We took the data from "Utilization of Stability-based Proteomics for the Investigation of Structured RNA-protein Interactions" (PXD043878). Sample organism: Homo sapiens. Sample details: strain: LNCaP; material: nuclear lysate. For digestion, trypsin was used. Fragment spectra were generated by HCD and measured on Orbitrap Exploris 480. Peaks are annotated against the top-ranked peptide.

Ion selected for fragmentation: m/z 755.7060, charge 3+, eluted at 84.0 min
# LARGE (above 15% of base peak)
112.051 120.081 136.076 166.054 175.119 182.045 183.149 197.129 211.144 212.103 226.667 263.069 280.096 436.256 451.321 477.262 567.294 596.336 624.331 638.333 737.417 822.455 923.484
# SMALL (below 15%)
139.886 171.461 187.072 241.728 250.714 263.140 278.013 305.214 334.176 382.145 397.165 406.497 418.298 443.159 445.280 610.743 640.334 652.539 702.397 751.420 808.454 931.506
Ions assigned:
120.08	imm F
136.08	imm Y
166.05	y1
263.07	y2-17
280.10	y2
305.21	cleaved tag
334.18	internal-YVA
443.16	y3
477.26	b2
596.34	a3
624.33	b3
737.42	b4
808.45	b5
923.48	b6
ID: (+304.21)-DGFLADQLDPIYVAYNM(+15.99), 0.99
Monoisotopic mass: 2264.0996 Da
Precursor mass error: -1.5 ppm
Intensity explained: 43%
Cleavages seen: 8 of 16
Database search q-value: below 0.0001
Residues whose order the peaks leave open: D1-G2, Q7-A14